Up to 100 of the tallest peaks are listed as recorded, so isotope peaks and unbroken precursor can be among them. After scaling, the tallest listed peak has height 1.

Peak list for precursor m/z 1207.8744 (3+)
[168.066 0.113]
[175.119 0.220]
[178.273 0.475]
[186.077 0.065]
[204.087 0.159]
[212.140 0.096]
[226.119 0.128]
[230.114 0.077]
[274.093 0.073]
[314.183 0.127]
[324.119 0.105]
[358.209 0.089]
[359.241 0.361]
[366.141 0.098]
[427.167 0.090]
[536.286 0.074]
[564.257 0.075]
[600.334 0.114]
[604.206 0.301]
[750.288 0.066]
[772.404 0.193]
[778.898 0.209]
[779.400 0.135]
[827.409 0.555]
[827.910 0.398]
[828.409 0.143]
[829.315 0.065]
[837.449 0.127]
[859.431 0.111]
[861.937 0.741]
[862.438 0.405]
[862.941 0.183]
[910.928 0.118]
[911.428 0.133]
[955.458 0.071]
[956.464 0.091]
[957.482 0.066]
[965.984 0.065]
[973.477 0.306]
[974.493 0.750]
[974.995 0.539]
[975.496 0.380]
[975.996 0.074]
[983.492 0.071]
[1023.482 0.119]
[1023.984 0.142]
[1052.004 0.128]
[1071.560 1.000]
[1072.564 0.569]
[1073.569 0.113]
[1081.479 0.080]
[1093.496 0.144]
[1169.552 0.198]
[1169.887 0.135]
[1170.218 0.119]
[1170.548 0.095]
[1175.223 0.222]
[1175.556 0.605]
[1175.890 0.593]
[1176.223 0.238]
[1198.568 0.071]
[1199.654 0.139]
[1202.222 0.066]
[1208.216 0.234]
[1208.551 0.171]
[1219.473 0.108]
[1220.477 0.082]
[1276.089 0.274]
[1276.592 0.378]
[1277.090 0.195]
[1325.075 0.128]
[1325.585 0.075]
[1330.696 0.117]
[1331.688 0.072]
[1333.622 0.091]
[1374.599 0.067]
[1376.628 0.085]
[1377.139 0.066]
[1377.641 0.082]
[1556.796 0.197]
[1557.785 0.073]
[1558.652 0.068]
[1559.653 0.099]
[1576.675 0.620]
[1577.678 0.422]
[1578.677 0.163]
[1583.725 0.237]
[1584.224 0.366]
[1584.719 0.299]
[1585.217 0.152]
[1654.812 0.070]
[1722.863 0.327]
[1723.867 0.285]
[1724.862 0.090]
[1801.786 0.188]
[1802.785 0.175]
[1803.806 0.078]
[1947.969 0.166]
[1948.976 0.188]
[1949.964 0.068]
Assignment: KTQPSMVSNPGSC[+57.0215]SDPQPS[+79.9663]PEMKPHSYLDAIR
Chance of being right: 0.99
Precursor error: -2.4 ppm
Intensity explained: 68%
Cleavages seen: 13 of 31
Residues the ladder does not order: K1-Q3, P4-V7, P10-D15, P16-Q17, P18-S19, P20-E21, P24-H25, S26-D29, A30-I31
Annotated peaks:
  175.119 y1
  359.241 y3
  837.449 y7
  1071.560 y9
  536.286 y9^2
  1199.654 y10
  600.334 y10^2
  1330.696 y11
  1556.796 y13
  778.898 y13^2
  910.928 y15^2
  1023.482 y17^2
  1325.075 y23^2
  358.209 b3
  772.404 b7
  859.431 b8
  973.477 b9
  1576.675 b15
  1801.786 b17
  1722.863 y15-H3PO4
  861.937 y15-H3PO4^2
  1947.969 y17-H3PO4
  1276.089 y23-H3PO4^2
  1376.628 y25-H3PO4^2
  1583.725 y29-H3PO4^2
  212.140 b2-H2O
  955.458 b9-H2O
  1558.652 b15-H2O
  1559.653 b15-NH3
  1175.223 parent-H3PO4^3
  226.119 internal QP
  230.114 internal TQ
  604.206 internal PGSC[+57.0215]SD
  750.288 internal PS[+79.9663]PEMK
  779.400 y13^2 iso1
  862.438 y15-H3PO4^2 iso1
  862.941 y15-H3PO4^2 iso2
  911.428 y15^2 iso1
  1023.984 y17^2 iso1
  1072.564 y9 iso1
  1073.569 y9 iso2
  1175.556 parent-H3PO4^3 iso1
  1175.890 parent-H3PO4^3 iso2
  1176.223 parent-H3PO4^3 iso3
  1276.592 y23-H3PO4^2 iso1
  1277.090 y23-H3PO4^2 iso2
  1325.585 y23^2 iso1
  1331.688 y11 iso1
  1377.139 y25-H3PO4^2 iso1
  1377.641 y25-H3PO4^2 iso2
  1557.785 y13 iso1
  1577.678 b15 iso1
  1578.677 b15 iso2
  1584.224 y29-H3PO4^2 iso1
  1584.719 y29-H3PO4^2 iso2
  1585.217 y29-H3PO4^2 iso3
  1723.867 y15-H3PO4 iso1
  1724.862 y15-H3PO4 iso2
  1802.785 b17 iso1
  1803.806 b17 iso2
  1948.976 y17-H3PO4 iso1
  1949.964 y17-H3PO4 iso2

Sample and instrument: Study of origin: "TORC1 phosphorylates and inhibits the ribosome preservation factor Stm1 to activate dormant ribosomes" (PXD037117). The study covers Saccharomyces cerevisiae and Homo sapiens. The sample: extract: phosphopeptides (Fe(III)-IMAC enrichment). Run on Orbitrap Fusion Lumos.